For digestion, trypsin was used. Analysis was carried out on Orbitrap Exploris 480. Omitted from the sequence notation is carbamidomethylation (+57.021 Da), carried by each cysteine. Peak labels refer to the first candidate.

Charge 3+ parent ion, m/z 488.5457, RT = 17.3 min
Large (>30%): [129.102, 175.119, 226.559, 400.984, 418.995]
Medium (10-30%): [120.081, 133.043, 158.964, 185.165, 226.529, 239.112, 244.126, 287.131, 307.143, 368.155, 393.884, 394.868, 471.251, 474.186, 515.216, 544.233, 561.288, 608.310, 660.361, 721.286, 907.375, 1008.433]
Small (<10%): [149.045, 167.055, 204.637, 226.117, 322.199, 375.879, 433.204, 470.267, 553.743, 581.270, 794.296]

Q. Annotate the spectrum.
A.
175.119  y1
368.155  b3
133.043  imm(C(cam))
721.286  y5
515.216  b4
544.233  y4-NH3
120.081  imm(F)
287.131  y2-NH3
239.112  b2
433.204  y3

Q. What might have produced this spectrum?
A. THEFVECQEER (99%)

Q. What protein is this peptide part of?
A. Glycosyltransferase family 20 protein (DAEQUDRAFT_265119, A0A165QFY7, Daedalea quercina), residues 553 to 563; it is shared, with other genes numbering 1.

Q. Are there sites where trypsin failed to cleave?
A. Missed cleavages: none.

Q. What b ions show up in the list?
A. b2, b3 and b4.